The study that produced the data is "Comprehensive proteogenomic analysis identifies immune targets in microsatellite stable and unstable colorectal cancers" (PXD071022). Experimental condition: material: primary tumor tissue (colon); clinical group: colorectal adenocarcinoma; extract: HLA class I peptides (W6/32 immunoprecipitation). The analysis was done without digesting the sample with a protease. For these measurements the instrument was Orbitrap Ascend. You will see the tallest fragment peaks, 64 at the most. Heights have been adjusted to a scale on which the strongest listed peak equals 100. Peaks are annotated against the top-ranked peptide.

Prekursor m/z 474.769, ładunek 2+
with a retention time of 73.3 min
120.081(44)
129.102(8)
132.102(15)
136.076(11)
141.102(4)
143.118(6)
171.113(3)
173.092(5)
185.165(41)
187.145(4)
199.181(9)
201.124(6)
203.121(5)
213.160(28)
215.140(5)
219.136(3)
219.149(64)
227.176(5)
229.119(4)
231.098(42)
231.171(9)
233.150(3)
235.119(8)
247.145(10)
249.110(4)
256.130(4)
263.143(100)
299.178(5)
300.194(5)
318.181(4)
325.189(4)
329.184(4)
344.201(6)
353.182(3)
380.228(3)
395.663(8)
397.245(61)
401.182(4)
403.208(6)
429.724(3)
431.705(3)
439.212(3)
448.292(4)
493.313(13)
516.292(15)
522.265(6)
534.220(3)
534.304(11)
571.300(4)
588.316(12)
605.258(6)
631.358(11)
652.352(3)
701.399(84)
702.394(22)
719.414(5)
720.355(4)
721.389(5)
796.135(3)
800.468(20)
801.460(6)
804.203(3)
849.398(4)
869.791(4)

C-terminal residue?
L/I (leucine or isoleucine).

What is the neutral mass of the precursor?
947.523 Da. Working: subtract the proton mass 1.00728 from the m/z, then multiply by 2.

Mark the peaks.
132.102 (y1 +L); 300.194 (y3 +PA); 397.245 (y4 +P); 534.304 (y5 +H); 631.358 (y6 +P); 702.394 (y7 +A); 801.460 (y8 +V); 247.145 (b2 +FV); 318.181 (b3 +A); 219.149 (a2); 403.208 (internal APHP); 120.081 (imm(F))

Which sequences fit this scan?
FVAPHPPAL
Confidence: firm

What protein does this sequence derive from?
Transcriptional regulator ERG (ERG, P11308), residues 430 to 438.

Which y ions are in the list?
y1, y3, y4, y5, y6, y7 and y8.